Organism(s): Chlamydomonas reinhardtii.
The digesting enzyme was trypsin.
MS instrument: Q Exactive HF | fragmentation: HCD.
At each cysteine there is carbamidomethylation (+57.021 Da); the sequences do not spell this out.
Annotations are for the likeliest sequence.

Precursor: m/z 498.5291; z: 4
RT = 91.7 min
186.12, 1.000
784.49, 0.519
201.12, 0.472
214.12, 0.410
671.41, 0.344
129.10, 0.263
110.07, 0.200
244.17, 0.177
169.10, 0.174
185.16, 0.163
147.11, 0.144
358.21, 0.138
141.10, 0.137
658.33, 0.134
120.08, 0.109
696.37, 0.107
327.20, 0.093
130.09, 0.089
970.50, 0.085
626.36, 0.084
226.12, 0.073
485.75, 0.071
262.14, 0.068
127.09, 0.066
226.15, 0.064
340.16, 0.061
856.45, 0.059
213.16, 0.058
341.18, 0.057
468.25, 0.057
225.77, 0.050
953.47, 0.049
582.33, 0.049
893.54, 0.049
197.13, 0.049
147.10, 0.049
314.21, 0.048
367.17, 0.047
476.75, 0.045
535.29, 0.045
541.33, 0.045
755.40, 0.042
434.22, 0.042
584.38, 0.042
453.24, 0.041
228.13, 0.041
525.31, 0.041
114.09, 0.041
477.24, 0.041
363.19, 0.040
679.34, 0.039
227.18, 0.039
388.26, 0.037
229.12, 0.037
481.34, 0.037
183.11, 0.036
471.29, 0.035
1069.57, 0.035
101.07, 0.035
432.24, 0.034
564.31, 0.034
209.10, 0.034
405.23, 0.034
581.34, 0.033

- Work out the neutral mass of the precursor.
  The neutral mass is 1990.087 Da, from (m/z − 1.00728) × 4.

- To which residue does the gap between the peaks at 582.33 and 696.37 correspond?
  The difference is 114.04, which corresponds to asparagine (N), residue mass 114.04.

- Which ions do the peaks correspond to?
  201.12 a2
129.10 y1-18
110.07 H immonium
147.11 y1
696.37 b6
130.09 y1-17
970.50 y8
626.36 y5
485.75 y8^2
340.16 internal-PQN
856.45 y7
953.47 y8-17
582.33 b5
367.17 internal-THQ
476.75 y8-18^2
535.29 y9^2
755.40 y6
453.24 internal-PQNL
525.31 y4
477.24 y8-17^2
679.34 b6-17
388.26 y3
229.12 b2
1069.57 y9
101.07 Q immonium
564.31 b5-18
405.23 b7^2

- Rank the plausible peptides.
  DIKPQNLLVNTETHQLK
Match confidence: high, 99%
Not ruled out: none
Probable co-eluting peptide: NVISLLNPK [z=2] - b2 214.12, y2 244.17, b3 327.20, y3 358.21, y4 471.29, y5 584.38, y6 671.41, y7 784.49